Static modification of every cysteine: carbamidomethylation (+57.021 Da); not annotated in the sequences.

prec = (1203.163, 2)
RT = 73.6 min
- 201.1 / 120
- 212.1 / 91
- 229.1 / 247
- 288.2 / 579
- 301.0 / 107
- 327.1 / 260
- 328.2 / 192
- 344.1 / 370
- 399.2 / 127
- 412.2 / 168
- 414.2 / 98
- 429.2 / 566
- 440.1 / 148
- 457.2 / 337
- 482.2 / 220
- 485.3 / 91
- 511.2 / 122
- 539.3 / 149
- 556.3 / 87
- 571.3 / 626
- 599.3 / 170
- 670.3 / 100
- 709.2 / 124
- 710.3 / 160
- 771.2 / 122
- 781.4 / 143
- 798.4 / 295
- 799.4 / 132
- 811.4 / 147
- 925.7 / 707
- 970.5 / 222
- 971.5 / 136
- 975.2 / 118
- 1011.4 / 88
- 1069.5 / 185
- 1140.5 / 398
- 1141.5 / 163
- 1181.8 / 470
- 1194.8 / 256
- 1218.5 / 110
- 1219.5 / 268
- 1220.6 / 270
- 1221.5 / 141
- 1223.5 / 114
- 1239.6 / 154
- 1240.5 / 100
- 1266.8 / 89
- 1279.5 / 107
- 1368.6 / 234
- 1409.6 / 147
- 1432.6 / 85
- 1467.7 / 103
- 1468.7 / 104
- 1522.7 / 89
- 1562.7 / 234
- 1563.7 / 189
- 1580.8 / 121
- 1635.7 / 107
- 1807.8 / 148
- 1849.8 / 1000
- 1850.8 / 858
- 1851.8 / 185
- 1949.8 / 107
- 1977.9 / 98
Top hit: AR[Deamidated]DIVPGDIVEVAVGDKVPADIR
Match confidence: weak
Alternatives: AR[Deamidated]DIVPGDIVEVAVGDKVPADLR (weak)
Mass alone cannot separate the I and L versions.
Neutral mass: 2404.311 Da
Annotated peaks for the leading candidate:
201.1  a2
212.1  b2-NH3
229.1  b2
288.2  y2
327.1  b3-NH3
344.1  b3
429.2  a4
440.1  b4-NH3
457.2  b4
539.3  b5-NH3
556.3  b5
571.3  y5
670.3  y6
710.3  b7
781.4  y7-NH3
798.4  y7
799.4  y7 isotope
925.7  y18^2+
970.5  y9
971.5  y9 isotope
975.2  y19^2+
1069.5  y10
1140.5  y11
1141.5  y11 isotope
1239.6  y12
1240.5  y12 isotope
1368.6  y13
1467.7  y14
1468.7  y14 isotope
1562.7  y15-H2O
1563.7  y15-H2O isotope
1580.8  y15
1849.8  y18
1850.8  y18 isotope

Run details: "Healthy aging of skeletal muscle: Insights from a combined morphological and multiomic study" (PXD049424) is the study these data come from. The analysed material came from Homo sapiens. Sample details: material: skeletal muscle biopsy; clinical group: healthy (no neuromuscular disorder); extract: whole tissue protein lysate, tryptic digest. Proteolysis was carried out with trypsin. How were the spectra acquired? On Orbitrap Fusion Lumos, using HCD. Fragment m/z values are accurate only to about 0.5.